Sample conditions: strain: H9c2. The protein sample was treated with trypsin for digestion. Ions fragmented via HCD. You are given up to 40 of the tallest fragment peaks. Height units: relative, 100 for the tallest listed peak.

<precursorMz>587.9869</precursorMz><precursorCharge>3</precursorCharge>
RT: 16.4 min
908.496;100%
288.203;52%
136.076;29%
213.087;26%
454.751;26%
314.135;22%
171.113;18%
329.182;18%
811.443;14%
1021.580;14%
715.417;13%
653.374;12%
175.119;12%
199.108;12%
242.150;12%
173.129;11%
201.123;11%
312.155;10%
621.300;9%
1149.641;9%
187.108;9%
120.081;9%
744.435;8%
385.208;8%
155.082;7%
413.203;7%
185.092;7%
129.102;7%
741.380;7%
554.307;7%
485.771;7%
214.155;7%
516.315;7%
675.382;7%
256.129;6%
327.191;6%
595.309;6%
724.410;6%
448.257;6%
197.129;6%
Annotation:
y1+ +R 175.119
y2+ +L 288.203
y4+ +LD 516.315
y5+ +H 653.374
y5++ 327.191
y6+ +A 724.410
y7+ +S 811.443
y8+ +P 908.496
y8++ 454.751
y9+ +L 1021.580
y10+ +Q 1149.641
y12++ +SI 675.382
y15+++ +PDV 554.307
b2+ +TP 199.108
b3+ +D 314.135
b4+ +V 413.203
b7+ +SIQ 741.380
b6-H2O+ 595.309
a2+ 171.113
a4+ 385.208
internal-SI-CO 173.129
internal-PS 185.092
internal-VS 187.108
internal-SI 201.123
internal-PD 213.087
internal-IQ-CO 214.155
internal-IQ 242.150
internal-PSA 256.129
internal-PDV 312.155
internal-SIQ 329.182
internal-PSAHLD 621.300
Ranking:
#1 TPDVSIQLPSAHLDLR - 99%
Monoisotopic mass: 1760.9421 Da | Error: -1.8 ppm | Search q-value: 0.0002 | Order not shown by the fragments: S5-I6, L13-D14